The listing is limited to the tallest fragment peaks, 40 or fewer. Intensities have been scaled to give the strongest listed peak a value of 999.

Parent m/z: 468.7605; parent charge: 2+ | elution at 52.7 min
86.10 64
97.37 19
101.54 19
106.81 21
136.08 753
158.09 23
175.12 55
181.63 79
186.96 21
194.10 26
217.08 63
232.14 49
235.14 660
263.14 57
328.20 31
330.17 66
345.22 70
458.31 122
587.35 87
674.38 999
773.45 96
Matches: {"YVSELLGR": "99%"}
Elemental formula: C42H69N11O13
Precursor error: -1.3 ppm
Intensity explained: 95%
Cleavages seen: 7 of 7
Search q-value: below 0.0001
Precursor neutral mass: 935.506 Da
Residues whose order the peaks leave open: none
Peak identities:
674.38  y6
136.08  Imm-Y
235.14  a2
458.31  y4
773.45  y7
587.35  y5
345.22  y3
330.17  int(SEL)
86.10  Imm-L/I
217.08  int(SE)
263.14  b2
175.12  y1
232.14  y2
328.20  y3-NH3
158.09  y1-NH3

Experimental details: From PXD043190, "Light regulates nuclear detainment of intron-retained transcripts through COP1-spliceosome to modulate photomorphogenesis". Species sampled: Arabidopsis thaliana. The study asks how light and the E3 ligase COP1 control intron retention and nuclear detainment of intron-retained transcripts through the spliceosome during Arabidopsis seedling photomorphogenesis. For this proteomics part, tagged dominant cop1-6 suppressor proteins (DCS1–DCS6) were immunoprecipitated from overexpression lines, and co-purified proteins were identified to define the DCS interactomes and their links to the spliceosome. Sample details: genotype: DCS1 overexpression (YFP tag); treatment: immunoprecipitation bait DCS1 (YFP tag). Enzyme: trypsin. The spectra come from Orbitrap Fusion, and fragmentation was by HCD.